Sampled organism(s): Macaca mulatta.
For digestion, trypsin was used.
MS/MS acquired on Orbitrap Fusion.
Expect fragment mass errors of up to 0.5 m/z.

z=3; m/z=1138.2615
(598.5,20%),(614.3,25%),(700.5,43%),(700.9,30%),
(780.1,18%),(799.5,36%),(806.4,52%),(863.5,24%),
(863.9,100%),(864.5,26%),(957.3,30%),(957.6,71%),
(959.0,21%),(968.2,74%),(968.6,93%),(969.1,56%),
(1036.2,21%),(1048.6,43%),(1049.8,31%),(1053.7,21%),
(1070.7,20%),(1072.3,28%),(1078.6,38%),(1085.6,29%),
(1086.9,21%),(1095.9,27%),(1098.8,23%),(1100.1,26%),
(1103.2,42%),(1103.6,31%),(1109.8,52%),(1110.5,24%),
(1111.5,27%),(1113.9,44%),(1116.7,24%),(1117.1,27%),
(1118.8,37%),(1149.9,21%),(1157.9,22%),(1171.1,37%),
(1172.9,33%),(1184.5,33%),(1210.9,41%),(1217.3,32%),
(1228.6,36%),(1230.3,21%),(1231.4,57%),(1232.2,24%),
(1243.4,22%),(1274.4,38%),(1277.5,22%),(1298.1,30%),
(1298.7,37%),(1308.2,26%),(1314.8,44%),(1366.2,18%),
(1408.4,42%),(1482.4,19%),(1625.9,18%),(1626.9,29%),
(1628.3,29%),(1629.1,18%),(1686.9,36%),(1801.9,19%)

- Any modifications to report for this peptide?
  Yes. Modification(s): a TMTpro tag on the N-terminus, a TMTpro tag on K4 and a TMTpro tag on K21.

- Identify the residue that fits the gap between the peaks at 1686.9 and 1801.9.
  Spacing 115.0 -> aspartate (D), residue mass 115.0.

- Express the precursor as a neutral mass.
  (m/z − 1.00728) × 3 = 3411.763 Da.

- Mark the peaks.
  y2 +FK[TMTpro] 598.5, y4 +SN 799.5, y6 +SA 957.6, y7 +Q 1085.6, y9 +TQ 1314.8, y11 +WW 1686.9, y12 +D 1801.9, b5^2 614.3, b7^2 +GD 700.5, b9^2 +LV 806.4, b10^2 +D 863.9, b11^2 +W 957.3, b15^2 1228.6, b19^2 1408.4

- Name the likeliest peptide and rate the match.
  [TMTpro]-NFNK[TMTpro]DGDLVDWWTQQSASNFK[TMTpro] (99%)

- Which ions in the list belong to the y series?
  y2, y4, y6, y7, y9, y11 and y12.